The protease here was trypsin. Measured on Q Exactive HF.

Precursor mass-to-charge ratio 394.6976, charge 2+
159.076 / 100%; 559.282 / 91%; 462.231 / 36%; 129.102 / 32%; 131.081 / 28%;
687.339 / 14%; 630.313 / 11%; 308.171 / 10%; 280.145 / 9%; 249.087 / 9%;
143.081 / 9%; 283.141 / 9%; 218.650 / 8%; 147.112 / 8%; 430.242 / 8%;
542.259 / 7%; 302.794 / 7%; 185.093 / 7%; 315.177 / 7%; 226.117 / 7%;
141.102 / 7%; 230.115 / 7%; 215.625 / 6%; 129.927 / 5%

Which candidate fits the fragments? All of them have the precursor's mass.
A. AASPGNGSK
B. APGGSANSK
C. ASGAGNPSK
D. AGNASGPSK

A, that is, AASPGNGSK.

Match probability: 95%
Ion assignments: 147.112 is y(1), 462.231 is y(5), 559.282 is y(6), 280.145 is y(6)^2, 143.081 is b(2), 230.115 is b(3), 129.102 is y(1)-18, 542.259 is y(6)-17